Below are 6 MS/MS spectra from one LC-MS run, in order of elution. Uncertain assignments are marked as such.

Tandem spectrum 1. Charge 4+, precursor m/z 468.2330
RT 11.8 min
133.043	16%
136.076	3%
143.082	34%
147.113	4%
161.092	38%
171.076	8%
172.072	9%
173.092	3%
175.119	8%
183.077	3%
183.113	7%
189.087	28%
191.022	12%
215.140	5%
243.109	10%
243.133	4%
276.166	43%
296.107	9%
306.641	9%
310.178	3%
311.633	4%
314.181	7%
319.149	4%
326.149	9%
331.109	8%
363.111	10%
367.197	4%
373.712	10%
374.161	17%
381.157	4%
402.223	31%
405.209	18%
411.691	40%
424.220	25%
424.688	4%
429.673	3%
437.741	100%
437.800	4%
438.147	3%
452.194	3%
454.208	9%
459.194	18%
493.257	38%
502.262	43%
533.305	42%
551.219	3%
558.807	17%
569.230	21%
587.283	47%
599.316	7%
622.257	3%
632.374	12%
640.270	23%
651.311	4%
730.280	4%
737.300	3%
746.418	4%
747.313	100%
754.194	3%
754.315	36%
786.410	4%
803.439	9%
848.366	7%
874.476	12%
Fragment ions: 175.119 -> y1 +R; 276.166 -> y2 +T; 405.209 -> y3 +E; 533.305 -> y4 +K; 632.374 -> y5 +V; 746.418 -> y6 +N; 373.712 -> y6++; 803.439 -> y7 +G; 402.223 -> y7++; 874.476 -> y8 +A; 437.741 -> y8++; 502.262 -> y9++ +E; 558.807 -> y10++ +L; 189.087 -> b2 +TS; 326.149 -> b3 +H; 454.208 -> b5 +GA; 569.230 -> b6 +D; 640.270 -> b7 +A; 754.315 -> b8 +N; 786.410 -> y7-NH3; 493.257 -> y9-H2O++; 171.076 -> b2-H2O; 551.219 -> b6-H2O; 622.257 -> b7-H2O; 311.633 -> b7-H2O++; 161.092 -> a2; 172.072 -> int(GN); 215.140 -> int(LE-CO); 243.109 -> int(AGN); 243.133 -> int(LE)
Candidate: TSHGADANLEAGNVKETR (prob. 99%)
Theoretical neutral mass: 1868.8977 Da

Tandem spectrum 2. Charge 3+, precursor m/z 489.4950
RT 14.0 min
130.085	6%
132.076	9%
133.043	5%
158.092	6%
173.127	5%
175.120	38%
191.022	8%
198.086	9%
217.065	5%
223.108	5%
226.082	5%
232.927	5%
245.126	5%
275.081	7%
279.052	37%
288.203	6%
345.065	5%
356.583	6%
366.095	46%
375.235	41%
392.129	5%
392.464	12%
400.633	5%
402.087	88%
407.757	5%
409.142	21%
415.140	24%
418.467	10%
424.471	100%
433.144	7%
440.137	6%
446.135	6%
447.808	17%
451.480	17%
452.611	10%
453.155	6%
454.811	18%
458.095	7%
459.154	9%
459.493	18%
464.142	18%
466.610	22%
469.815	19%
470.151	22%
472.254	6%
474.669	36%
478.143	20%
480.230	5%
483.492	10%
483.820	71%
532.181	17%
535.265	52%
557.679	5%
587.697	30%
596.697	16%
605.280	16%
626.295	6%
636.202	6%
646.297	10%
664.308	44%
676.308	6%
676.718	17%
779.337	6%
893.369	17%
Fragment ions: 175.120 -> y1 +R; 288.203 -> y2 +I; 375.235 -> y3 +S; 535.265 -> y4 +C[Carbamidomethyl]; 664.308 -> y5 +E; 409.142 -> y6++ +D[Cation:Ca]; 474.669 -> y7++ +M; 532.181 -> y8++ +D; 596.697 -> y9++ +E; 676.718 -> y10++ +C[Carbamidomethyl]; 451.480 -> y10+++; 275.081 -> b2 +NC[Carbamidomethyl]; 158.092 -> y1-NH3; 646.297 -> y5-H2O; 400.633 -> y6-NH3++; 587.697 -> y9-H2O++; 483.492 -> precursor-H2O+++; 483.820 -> precursor-NH3+++; 133.043 -> imm. C(cam)
Candidate: NC[Carbamidomethyl]EDMDEC[Carbamidomethyl]SIR, carrying a calcium ion in place of two protons (+37.947 Da) at an undetermined site (prob. 90%)

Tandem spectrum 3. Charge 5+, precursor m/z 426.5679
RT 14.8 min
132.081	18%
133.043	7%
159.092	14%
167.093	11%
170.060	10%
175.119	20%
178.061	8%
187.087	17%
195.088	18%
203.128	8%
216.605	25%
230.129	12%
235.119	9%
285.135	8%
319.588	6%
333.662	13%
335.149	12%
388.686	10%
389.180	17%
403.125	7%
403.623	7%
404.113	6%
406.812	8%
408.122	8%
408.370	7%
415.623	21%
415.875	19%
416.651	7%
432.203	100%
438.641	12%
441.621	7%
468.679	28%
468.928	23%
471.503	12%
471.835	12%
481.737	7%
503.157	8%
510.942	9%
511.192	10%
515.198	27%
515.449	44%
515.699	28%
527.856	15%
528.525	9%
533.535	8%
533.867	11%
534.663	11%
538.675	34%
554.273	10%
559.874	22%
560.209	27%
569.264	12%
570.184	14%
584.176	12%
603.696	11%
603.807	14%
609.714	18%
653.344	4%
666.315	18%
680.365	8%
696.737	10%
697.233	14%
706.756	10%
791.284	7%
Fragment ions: 175.119 -> y1 +R; 335.149 -> y2 +C[Carbamidomethyl]; 432.203 -> y3 +P; 216.605 -> y3++; 569.264 -> y4 +H; 285.135 -> y4++; 666.315 -> y5 +P; 333.662 -> y5++; 481.737 -> y8++ +PAQ; 559.874 -> y13+++; 438.641 -> b7++; 584.176 -> b9++ +MC[Carbamidomethyl]; 389.180 -> y6-NH3++; 230.129 -> a2; 133.043 -> imm. C(cam); 159.092 -> imm. W; 560.209 -> y13+++ M+1
Candidate: AWGHPC[Carbamidomethyl]EMC[Carbamidomethyl]PAQPHPC[Carbamidomethyl]R plus a calcium ion in place of two protons (+37.947 Da), site not determined (prob. 90%)

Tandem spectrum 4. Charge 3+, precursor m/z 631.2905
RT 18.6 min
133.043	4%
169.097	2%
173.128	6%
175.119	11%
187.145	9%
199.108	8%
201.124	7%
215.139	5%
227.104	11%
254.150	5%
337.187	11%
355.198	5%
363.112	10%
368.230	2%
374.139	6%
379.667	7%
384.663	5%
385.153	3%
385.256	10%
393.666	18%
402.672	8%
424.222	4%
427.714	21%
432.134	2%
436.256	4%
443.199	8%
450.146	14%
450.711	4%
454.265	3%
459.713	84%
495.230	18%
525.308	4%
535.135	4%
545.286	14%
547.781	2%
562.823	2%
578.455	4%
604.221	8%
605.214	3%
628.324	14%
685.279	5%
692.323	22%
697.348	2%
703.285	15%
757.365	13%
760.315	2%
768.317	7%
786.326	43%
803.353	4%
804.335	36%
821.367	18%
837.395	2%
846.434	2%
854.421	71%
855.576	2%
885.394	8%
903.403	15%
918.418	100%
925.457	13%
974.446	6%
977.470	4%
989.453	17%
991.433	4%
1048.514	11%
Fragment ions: 175.119 -> y1 +R; 385.256 -> y3 +PI; 545.286 -> y4 +C[Carbamidomethyl]; 692.323 -> y5 +M[Oxidation]; 821.367 -> y6 +E; 918.418 -> y7 +P; 459.713 -> y7++; 989.453 -> y8 +A; 495.230 -> y8++; 363.112 -> b2 +C[Carbamidomethyl]W[Oxidation]; 450.146 -> b3 +S; 604.221 -> b5 +PG; 703.285 -> b6 +V; 804.335 -> b7 +T; 903.403 -> b8 +V; 974.446 -> b9 +A; 368.230 -> y3-NH3; 628.324 -> y5-CH4SO; 757.365 -> y6-CH4SO; 803.353 -> y6-H2O; 402.672 -> y6-NH3++; 854.421 -> y7-CH4SO; 427.714 -> y7-CH4SO++; 450.711 -> y7-H2O++; 925.457 -> y8-CH4SO; 432.134 -> b3-H2O; 685.279 -> b6-H2O; 786.326 -> b7-H2O; 885.394 -> b8-H2O; 133.043 -> a1; 169.097 -> int(AP); 173.128 -> int(VT-CO); 199.108 -> int(PE-CO); 201.124 -> int(VT); 227.104 -> int(PE); 254.150 -> int(PGV); 355.198 -> int(PGVT); 374.139 -> int(PEM[Oxidation]); 454.265 -> int(PGVTV); 525.308 -> int(PGVTVA)
Candidate: C[Carbamidomethyl]W[Oxidation]SPGVTVAPEM[Oxidation]C[Carbamidomethyl]PIR (prob. 90%)
Theoretical neutral mass: 1890.8427 Da

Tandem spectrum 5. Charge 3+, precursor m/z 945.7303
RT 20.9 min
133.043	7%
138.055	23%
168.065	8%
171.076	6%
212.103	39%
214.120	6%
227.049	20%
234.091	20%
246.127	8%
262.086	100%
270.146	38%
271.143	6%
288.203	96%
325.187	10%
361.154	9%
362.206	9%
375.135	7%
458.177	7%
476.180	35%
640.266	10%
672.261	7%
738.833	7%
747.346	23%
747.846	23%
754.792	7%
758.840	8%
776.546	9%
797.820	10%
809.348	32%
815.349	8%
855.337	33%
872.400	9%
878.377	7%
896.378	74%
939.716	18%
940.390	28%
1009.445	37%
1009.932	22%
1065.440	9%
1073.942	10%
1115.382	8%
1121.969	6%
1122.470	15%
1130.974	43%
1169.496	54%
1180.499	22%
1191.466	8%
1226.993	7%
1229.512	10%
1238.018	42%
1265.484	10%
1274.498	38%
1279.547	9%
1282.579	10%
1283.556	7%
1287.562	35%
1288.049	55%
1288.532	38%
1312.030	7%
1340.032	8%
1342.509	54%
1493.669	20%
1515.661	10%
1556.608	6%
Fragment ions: 362.206 -> y3 +NTK; 246.127 -> y4++ +E; 809.348 -> y7 +GTC[Carbamidomethyl]; 896.378 -> y8 +S; 1009.445 -> y9 +L; 1169.496 -> y10 +C[Carbamidomethyl]; 1282.579 -> y11 +I; 1493.669 -> y13 +PN; 747.346 -> y13++; 1073.942 -> y18++; 1130.974 -> y19++ +N; 1180.499 -> y20++ +V; 1238.018 -> y21++ +D; 1287.562 -> y22++ +V; 262.086 -> b2 +TC[Carbamidomethyl]; 361.154 -> b3 +V; 476.180 -> b4 +D; 1115.382 -> b9; 1342.509 -> b11 +LN; 878.377 -> y8-H2O; 738.833 -> y13-NH3++; 1065.440 -> y18-NH3++; 1121.969 -> y19-H2O++; 1122.470 -> y19-NH3++; 1229.512 -> y21-NH3++; 458.177 -> b4-H2O; 672.261 -> b6-NH3; 234.091 -> a2; 939.716 -> precursor-H2O+++; 212.103 -> int(NP); 214.120 -> int(VN); 325.187 -> int(LNP); 375.135 -> int(C[Carbamidomethyl]VD); 133.043 -> imm. C(cam); 747.846 -> y13++ M+1
Candidate: TC[Carbamidomethyl]VDVNEC[Carbamidomethyl]DLNPNIC[Carbamidomethyl]LSGTC[Carbamidomethyl]ENTK and a sodium ion in place of a proton (+21.982 Da), position not fixed by the fragments (prob. 90%)

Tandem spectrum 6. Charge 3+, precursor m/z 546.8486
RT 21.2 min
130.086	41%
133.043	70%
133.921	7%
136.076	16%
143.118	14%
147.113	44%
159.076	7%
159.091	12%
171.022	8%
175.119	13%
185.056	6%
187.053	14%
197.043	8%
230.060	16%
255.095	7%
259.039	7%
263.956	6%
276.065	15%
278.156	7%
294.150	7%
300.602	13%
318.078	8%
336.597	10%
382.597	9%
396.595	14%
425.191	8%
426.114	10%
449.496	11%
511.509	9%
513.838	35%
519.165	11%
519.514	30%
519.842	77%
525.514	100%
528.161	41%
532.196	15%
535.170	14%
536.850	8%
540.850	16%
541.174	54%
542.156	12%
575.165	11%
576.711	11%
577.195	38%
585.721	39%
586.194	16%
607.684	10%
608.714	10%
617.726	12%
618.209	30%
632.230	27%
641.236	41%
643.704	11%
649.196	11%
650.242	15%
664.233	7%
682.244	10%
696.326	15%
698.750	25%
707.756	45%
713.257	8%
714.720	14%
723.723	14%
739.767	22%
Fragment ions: 147.113 -> y1 +K; 294.150 -> y2 +M[Oxidation]; 425.191 -> y3 +M; 617.726 -> y10++; 682.244 -> y11++ +E; 739.767 -> y12++ +D; 276.065 -> b2 +C[Carbamidomethyl]D; 130.086 -> y1-NH3; 696.326 -> y6-CH4SO; 585.721 -> y10-CH4SO++; 608.714 -> y10-H2O++; 650.242 -> y11-CH4SO++; 707.756 -> y12-CH4SO++; 133.043 -> a1; 540.850 -> precursor-H2O+++; 541.174 -> precursor-NH3+++; 136.076 -> imm. Y
Candidate: C[Carbamidomethyl]DEGYESGFMMM[Oxidation]K and a potassium ion in place of a proton (+37.956 Da), position not fixed by the fragments (prob. 45%); alternatively C[Carbamidomethyl]DEGYESGFMM[Oxidation]MK with a potassium ion in place of a proton (+37.956 Da) (unlocalised) (prob. 40%)
The peaks do not settle the modification site.

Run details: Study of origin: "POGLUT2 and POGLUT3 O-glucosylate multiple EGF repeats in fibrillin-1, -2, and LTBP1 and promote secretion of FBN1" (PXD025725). Species of origin: Homo sapiens. Experimental condition: strain: HEK293T; material: recombinant protein purified from conditioned medium; genotype: wild type; protein: FBN1 N-terminal fragment. enzyme=trypsin. Data were collected with HCD fragmentation on Q Exactive.